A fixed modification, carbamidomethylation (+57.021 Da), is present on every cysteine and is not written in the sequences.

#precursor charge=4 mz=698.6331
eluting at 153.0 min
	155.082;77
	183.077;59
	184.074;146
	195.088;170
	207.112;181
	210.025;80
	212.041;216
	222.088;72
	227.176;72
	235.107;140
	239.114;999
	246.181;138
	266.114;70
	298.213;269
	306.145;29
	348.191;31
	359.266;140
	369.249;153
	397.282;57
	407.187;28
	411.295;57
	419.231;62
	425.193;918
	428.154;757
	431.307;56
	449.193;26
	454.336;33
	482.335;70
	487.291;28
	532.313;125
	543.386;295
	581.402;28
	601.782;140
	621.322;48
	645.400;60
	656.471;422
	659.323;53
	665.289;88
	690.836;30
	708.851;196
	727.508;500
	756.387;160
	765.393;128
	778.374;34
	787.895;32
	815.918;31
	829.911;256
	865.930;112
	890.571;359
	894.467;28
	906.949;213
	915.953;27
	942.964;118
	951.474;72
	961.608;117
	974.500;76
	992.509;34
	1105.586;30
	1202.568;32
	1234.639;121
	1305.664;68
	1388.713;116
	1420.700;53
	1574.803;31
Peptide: THWPVSEN[+0.9840]HLLTLEATAYALLALVK
Estimated probability: 90%
Elemental formula: C130H203N31O37; Calculated mass: 2790.4956 Da; Bonds covered: 13 of 24; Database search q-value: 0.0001; Residues the ladder does not order: T1-H2, P4-L10, L11-T12, A15-T16, L21-A22, V24-K25
Identified fragments: b2 at 239.114; b3 at 425.193; y7 at 727.508; y6 at 656.471; y8 at 890.571; y5 at 543.386; int ALL at 298.213; b14++ at 829.911; b16-H2O++ at 906.949; b12++ at 708.851; int AY-CO at 207.112; b13-H2O++ at 756.387; int ALLA at 369.249; int AY at 235.107; y3 at 359.266; b10++ at 601.782; y2 at 246.181; b13++ at 765.393; b17-NH3++ at 942.964; y9 at 961.608; int PVSEN[+0.9840]H at 665.289; int LL at 227.176; b17++ at 951.474; int AYAL at 419.231; int LALV at 397.282; int LLAL at 411.295; b10 at 1202.568; int YAL at 348.191; int AYA at 306.145; b3-H2O at 407.187; b16++ at 915.953

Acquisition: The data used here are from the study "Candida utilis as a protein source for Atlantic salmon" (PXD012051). Organism(s): Salmo salar. The digesting enzyme was trypsin. For these measurements the instrument was Q Exactive.